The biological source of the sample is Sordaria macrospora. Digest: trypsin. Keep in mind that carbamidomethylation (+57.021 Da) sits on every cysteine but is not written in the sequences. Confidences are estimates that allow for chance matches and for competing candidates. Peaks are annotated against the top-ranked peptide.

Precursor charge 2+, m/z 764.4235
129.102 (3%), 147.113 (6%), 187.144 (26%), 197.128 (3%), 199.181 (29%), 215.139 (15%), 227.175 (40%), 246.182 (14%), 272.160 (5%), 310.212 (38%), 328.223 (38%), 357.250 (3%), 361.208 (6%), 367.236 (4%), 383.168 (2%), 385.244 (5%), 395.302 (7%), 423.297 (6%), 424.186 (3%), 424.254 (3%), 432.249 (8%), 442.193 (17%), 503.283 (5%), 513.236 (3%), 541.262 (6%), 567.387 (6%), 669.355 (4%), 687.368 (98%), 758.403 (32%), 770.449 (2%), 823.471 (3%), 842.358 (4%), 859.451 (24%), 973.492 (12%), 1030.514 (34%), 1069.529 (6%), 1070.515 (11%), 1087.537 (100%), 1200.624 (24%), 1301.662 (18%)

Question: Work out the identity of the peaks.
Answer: {"y1 +K": 147.113, "y2 +V": 246.182, "y3 +D": 361.208, "y4 +A": 432.249, "y5 +A": 503.283, "y7 +PS": 687.368, "y8 +A": 758.403, "y9 +T": 859.451, "y10 +N": 973.492, "y11 +G": 1030.514, "y12 +G": 1087.537, "y13 +L": 1200.624, "y14 +T": 1301.662, "b2 +LL": 227.175, "b3 +T": 328.223, "y1-H2O": 129.102, "y7-H2O": 669.355, "y12-H2O": 1069.529, "y12-NH3": 1070.515, "b3-H2O": 310.212, "b4-H2O": 423.297, "b9-H2O": 823.471, "a2": 199.181, "int. LT-CO": 187.144, "int. LT-H2O": 197.128, "int. LT": 215.139, "int. TLG": 272.160, "int. LTLG": 385.244, "int. PSAAD": 442.193, "int. PSAADV": 541.262}

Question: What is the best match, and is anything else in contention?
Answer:
- LLTLGGNTAPSAADVK: secure, 99%

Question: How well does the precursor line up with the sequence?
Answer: The m/z should be 764.4225 in theory, so the error is +1.3 ppm.

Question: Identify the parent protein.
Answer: 60S acidic ribosomal protein P2 (SMACR_00256, A0A8S9A4E6), residues 9 to 24.

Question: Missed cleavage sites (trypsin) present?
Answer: No, none.

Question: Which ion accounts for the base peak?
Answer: At m/z 1087.537 the ion is y12, which denotes the last 12 residues (GGNTAPSAADVK), charge 1+.